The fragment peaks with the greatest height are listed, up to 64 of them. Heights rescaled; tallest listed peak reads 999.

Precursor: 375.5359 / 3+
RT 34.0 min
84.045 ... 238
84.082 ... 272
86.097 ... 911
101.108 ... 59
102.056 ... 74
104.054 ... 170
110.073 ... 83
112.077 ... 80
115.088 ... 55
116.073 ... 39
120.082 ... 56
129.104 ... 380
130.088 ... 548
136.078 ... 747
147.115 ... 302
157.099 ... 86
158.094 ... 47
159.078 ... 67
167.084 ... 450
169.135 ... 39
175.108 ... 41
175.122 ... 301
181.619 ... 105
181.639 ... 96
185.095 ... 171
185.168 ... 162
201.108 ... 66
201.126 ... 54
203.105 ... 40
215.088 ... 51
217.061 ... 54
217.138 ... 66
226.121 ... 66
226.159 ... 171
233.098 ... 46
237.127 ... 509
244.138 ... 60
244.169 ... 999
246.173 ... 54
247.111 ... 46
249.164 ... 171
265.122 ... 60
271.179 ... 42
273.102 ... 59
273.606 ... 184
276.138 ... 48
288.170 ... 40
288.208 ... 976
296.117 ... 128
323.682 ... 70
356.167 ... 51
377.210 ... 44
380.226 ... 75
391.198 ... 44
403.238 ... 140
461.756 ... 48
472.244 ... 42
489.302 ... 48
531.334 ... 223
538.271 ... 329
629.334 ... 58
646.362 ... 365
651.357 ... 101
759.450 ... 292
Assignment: TTYLDKDLR
Probability correct: 50%
Competing matches: TTYLDKDIR, 50%
Mass alone cannot separate the I and L versions.
Precursor neutral mass: 1123.586 Da
Fragment matches (first sequence): 84.082 = immonium K-NH3; 86.097 = immonium L/I; 101.108 = immonium K; 136.078 = immonium Y; 158.094 = y1-NH3+; 175.108 = a2+; 175.122 = y1+; 185.095 = b2-H2O+; 203.105 = b2+; 271.179 = y2-NH3+; 288.208 = y2+; 323.682 = y5++; 380.226 = y6++; 403.238 = y3+; 461.756 = y7++; 472.244 = internal-LDKD; 531.334 = y4+; 629.334 = y5-NH3+; 646.362 = y5+; 759.450 = y6+

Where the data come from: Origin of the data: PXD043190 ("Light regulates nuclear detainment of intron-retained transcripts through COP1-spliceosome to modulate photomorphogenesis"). The sample derives from Arabidopsis thaliana. Sample details: genotype: DCS1 overexpression (YFP tag); treatment: immunoprecipitation bait DCS1 (YFP tag). Enzymatic digestion was performed using trypsin. Measured on Orbitrap Fusion (HCD).